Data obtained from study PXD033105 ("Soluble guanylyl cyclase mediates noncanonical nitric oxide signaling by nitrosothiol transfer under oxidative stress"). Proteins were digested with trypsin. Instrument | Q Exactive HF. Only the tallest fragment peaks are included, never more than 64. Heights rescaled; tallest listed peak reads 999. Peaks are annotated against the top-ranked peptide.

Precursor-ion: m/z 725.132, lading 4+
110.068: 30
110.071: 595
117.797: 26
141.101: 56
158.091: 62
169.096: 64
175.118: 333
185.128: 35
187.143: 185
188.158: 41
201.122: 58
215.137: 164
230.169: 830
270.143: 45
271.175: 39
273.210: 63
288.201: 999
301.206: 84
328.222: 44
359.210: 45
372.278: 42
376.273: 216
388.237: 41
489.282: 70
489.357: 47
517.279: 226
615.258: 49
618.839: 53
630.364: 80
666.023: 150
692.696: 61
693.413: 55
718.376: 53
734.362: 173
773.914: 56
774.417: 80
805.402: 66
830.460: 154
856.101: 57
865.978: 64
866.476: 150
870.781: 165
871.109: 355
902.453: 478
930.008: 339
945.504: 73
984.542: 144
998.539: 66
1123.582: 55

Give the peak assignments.
m/z 110.071: imm. H
m/z 141.101: PA-CO internal
m/z 158.091: y1-NH3
m/z 169.096: PA internal
m/z 175.118: y1
m/z 185.128: LA internal
m/z 201.122: IS internal
m/z 230.169: intact tag
m/z 270.143: PAT internal
m/z 271.175: y2-NH3
m/z 273.210: a1
m/z 288.201: y2
m/z 301.206: b1
m/z 388.237: b2
m/z 489.282: a3
m/z 517.279: b3
m/z 615.258: PATTED internal
m/z 630.364: b4
m/z 666.023: b14+++
m/z 734.362: y6
m/z 773.914: b10++
m/z 774.417: b10++ iso1
m/z 805.402: y7
m/z 830.460: b11++
m/z 865.978: b12++
m/z 870.781: b20+++
m/z 871.109: b20+++ iso1
m/z 902.453: y8
m/z 930.008: b13++
m/z 945.504: b7
m/z 998.539: b14++

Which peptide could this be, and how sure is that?
* [TMT6plex]-ASEISIDDK[TMT6plex]ELAQHPATTEDIR (0.99)